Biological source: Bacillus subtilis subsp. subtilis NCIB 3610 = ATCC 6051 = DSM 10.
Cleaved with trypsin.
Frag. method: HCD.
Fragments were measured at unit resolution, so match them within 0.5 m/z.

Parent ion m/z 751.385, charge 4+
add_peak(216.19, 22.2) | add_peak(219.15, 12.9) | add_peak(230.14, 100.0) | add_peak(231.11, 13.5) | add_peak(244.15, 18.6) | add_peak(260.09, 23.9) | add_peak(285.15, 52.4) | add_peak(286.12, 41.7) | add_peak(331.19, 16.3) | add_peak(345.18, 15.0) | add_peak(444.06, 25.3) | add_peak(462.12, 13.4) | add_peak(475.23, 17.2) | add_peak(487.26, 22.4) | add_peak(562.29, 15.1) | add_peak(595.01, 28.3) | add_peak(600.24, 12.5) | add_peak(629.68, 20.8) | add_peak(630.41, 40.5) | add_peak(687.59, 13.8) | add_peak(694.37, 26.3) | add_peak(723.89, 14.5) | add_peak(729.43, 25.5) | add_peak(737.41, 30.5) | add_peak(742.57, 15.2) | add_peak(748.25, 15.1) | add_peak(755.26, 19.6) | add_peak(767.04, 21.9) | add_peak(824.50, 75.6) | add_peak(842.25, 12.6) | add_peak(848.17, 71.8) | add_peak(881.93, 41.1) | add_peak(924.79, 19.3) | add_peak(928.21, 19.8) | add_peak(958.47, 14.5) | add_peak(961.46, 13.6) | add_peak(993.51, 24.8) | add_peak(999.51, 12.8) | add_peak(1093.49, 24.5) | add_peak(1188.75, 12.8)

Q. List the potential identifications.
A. GGDMTAGDIAEHFNISKPSISHHLNILK
Reliability: 0.99

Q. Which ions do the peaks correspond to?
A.
| m/z | ion |
|---|---|
| 230.14 | b3 |
| 824.50 | y22^3 |
| 848.17 | y23^3 |
| 881.93 | y24^3 |
| 737.41 | y6 |
| 444.06 | b5-H2O |
| 993.51 | y17^2 |
| 1093.49 | y19^2 |
| 260.09 | y2 |
| 487.26 | y4 |
| 767.04 | y20^3 |
| 924.79 | y16^2 |
| 244.15 | y4^2 |
| 961.46 | y8 |
| 462.12 | b5 |
| 600.24 | y5 |